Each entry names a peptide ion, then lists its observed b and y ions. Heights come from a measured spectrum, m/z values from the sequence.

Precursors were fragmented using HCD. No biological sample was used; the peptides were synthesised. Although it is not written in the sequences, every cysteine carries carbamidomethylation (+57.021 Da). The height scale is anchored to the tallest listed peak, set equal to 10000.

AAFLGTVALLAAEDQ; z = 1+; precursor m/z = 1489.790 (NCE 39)
290.150: 10000 "b3"
403.234: 4482 "b4"
460.255: 2408 "b5"
561.303: 2335 "b6"
262.103: 2023 "y2"
660.372: 1938 "b7"
143.081: 1908 "b2"
731.409: 1792 "b8"
147.076: 1687 "y1"

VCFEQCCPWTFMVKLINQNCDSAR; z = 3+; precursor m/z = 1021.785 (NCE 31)
260.106: 10000 "b2"
964.390: 7910 "y8"
1040.509: 6562 "y17^2"
1190.558: 6133 "y10"
1077.474: 4973 "y9"
1318.653: 3503 "y11"
1200.539: 3474 "y19^2"
333.188: 3428 "y3"
175.119: 2397 "y1"
407.175: 1904 "b3"
850.347: 1703 "y7"
1329.090: 1476 "y21^2"
722.289: 1348 "y6"
664.276: 1248 "b5"
659.830: 1241 "y11^2"
536.217: 1218 "b4"
1695.831: 1180 "y14"
448.215: 1143 "y4"
608.246: 1113 "y5"

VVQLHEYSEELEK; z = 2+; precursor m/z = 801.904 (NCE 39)
327.203: 10000 "b3"
147.113: 6826 "y1"
199.144: 6113 "b2"
706.388: 3794 "b6"
276.155: 3308 "y2"
389.239: 3289 "y3"
897.420: 2642 "y7"
577.346: 2378 "b5"
734.357: 2297 "y6"
518.282: 1910 "y4"
1026.463: 1803 "y8"
1163.521: 1760 "y9"
869.452: 1731 "b7"
440.287: 1583 "b4"
1214.569: 1284 "b10"
582.264: 1050 "y9^2"
1085.526: 918 "b9"
956.484: 686 "b8"
543.267: 412 "b9^2"
647.325: 378 "y5"
1276.606: 245 "y10"

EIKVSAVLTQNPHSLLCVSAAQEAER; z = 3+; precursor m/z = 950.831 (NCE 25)
1191.098: 10000 "y22^2"
1062.529: 5952 "y19^2"
1240.632: 5898 "y23^2"
470.297: 5024 "b4"
1005.987: 4077 "y18^2"
834.412: 3860 "y15^2"
1112.063: 3508 "y20^2"
1147.582: 3357 "y21^2"
1120.505: 2886 "y10"
861.406: 2598 "y8"
1233.589: 1792 "y11"
960.474: 1663 "y9"
175.119: 1573 "y1"
891.434: 1548 "y16^2"
371.229: 1472 "b3"
727.435: 1445 "b7"
955.463: 1364 "y17^2"
774.374: 1262 "y7"
1433.705: 1243 "y13"
865.994: 1175 "b16^2"
752.910: 1034 "b14^2"
785.886: 1030 "y14^2"
1304.679: 961 "y24^2"
1183.668: 885 "b11"
703.337: 883 "y6"
557.329: 872 "b5"
1346.673: 833 "y12"
628.366: 810 "b6"
809.452: 802 "b15^2"
243.134: 787 "b2"
840.519: 759 "b8"
304.162: 747 "y2"
375.199: 724 "y3"
995.543: 690 "b18^2"
1667.817: 390 "y15"
632.300: 377 "y5"
504.241: 364 "y4"

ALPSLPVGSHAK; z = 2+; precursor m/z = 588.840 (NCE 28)
496.780: 10000 "y10^2"
695.383: 5737 "y7"
992.552: 2408 "y10"
895.500: 798 "y9"
808.468: 735 "y8"
185.128: 510 "b2"
404.737: 443 "y8^2"
499.262: 251 "y5"
348.195: 243 "y7^2"
369.213: 241 "b4"
482.297: 187 "b5"
553.322: 177 "y11^2"
147.113: 164 "y1"
598.331: 154 "y6"
218.150: 95 "y2"
355.209: 76 "y3"
448.253: 60 "y9^2"
442.241: 38 "y4"
282.181: 37 "b3"

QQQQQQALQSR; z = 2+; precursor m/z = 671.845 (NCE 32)
702.389: 10000 "y6"
574.331: 9409 "y5"
830.448: 8862 "y7"
390.210: 8281 "y3"
1086.565: 8130 "y9"
958.506: 7681 "y8"
257.124: 7227 "b2"
262.151: 6738 "y2"
503.294: 6079 "y4"
385.183: 3667 "b3"
175.119: 1993 "y1"
513.242: 1416 "b4"

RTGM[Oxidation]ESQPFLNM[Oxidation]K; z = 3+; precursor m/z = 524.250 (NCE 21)
765.396: 10000 "y6"
383.202: 6694 "y6^2"
806.346: 3494 "b7"
591.255: 2494 "b5"
339.647: 2184 "b6^2"
403.677: 1632 "b7^2"
678.288: 1207 "b6"
707.821: 878 "y12^2"
521.275: 783 "y4"
462.213: 775 "b4"
296.131: 762 "b5^2"
668.344: 596 "y5"
408.191: 445 "y3"
452.203: 305 "b8^2"
893.455: 287 "y7"
525.737: 191 "b9^2"
447.231: 153 "y7^2"
582.279: 143 "b10^2"
147.113: 136 "y1"
315.178: 119 "b3"
294.148: 118 "y2"
231.610: 103 "b4^2"
980.487: 83 "y8"
258.156: 78 "b2"
490.747: 73 "y8^2"

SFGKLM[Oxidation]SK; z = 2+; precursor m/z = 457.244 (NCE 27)
679.381: 10000 "y6"
413.728: 3108 "y7^2"
340.194: 2834 "y6^2"
494.264: 2472 "y4"
235.108: 2258 "b2"
147.113: 1899 "y1"
234.145: 1214 "y2"
622.359: 677 "y5"
381.180: 555 "y3"
292.129: 366 "b3"
826.449: 162 "y7"
420.224: 127 "b4"
311.683: 99 "y5^2"

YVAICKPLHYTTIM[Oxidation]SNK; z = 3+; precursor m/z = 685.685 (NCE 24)
896.958: 10000 "y15^2"
263.139: 3140 "b2"
804.897: 3086 "y13^2"
861.439: 2006 "y14^2"
334.176: 1654 "b3"
897.950: 1081 "b15^2"
973.466: 798 "y8"
810.403: 771 "y7"
724.882: 648 "y12^2"
946.492: 544 "y16^2"
541.794: 533 "b9^2"
623.326: 527 "b10^2"
660.834: 485 "y11^2"
555.766: 432 "y9^2"
1320.662: 369 "y11"
709.355: 346 "y6"
147.113: 259 "y1"
495.223: 251 "y4"
447.260: 250 "b4"
608.307: 212 "y5"
348.188: 167 "y3"
954.971: 141 "b16^2"
854.433: 137 "b14^2"
673.850: 131 "b11^2"
724.374: 118 "b12^2"
945.523: 102 "b8"
487.237: 94 "y8^2"
735.386: 89 "b6"
261.156: 82 "y2"
1082.582: 66 "b9"
607.291: 64 "b5"
1110.525: 57 "y9"